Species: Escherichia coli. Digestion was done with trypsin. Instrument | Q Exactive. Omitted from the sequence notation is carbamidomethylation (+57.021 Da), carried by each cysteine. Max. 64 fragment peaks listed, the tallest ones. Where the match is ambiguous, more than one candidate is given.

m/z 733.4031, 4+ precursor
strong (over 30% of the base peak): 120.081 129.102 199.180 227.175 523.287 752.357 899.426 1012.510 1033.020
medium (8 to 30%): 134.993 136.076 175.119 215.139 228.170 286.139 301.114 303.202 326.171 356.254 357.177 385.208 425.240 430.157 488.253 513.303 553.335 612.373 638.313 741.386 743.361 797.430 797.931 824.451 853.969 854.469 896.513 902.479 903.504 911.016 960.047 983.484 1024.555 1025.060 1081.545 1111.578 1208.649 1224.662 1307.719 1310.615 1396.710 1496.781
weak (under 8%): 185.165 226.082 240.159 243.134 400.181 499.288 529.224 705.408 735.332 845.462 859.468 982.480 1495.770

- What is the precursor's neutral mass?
  Applying (m/z − 1.00728) × 4 yields 2929.583 Da.

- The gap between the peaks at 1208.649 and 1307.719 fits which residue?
  With a residue mass of 99.068, valine (V) matches the gap of 99.070.

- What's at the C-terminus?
  Residue: lysine (K).

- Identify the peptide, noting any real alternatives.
  ILENGEVKPLDVKVGDIVIFNDGYGVK (confidence 99%)

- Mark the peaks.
  120.081  imm. F
129.102  y1-H2O
136.076  imm. Y
199.180  a2
215.139  int(LE-CO)
227.175  b2
228.170  y2-H2O
243.134  int(LE)
286.139  int(GEV)
301.114  int(ENG)
303.202  y3
326.171  int(PLD)
357.177  int(LEN)
385.208  int(VGDI)
400.181  int(NGEV)
425.240  int(PLDV)
430.157  int(ENGE)
523.287  y5
553.335  int(PLDVK)
638.313  y6
735.332  y7-NH3
752.357  y7
845.462  b16-NH3^2
853.969  b16^2
854.469  b16^2 isotope
899.426  y8
960.047  b18^2
1012.510  y9
1024.555  y19^2
1025.060  y19^2 isotope
1111.578  y10
1208.649  b11
1224.662  y11
1307.719  b12
1396.710  y13
1495.770  y14
1496.781  y14 isotope

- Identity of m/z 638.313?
  m/z 638.313 is labelled y6, which refers to the last 6 residues (DGYGVK), charge 1+.

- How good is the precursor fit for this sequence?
  +1.1 ppm, based on a calculated m/z of 733.4023.

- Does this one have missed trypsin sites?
  1, after K13.

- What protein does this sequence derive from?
  Co-chaperonin GroES (groES, P0A6G1), residues 48 to 74.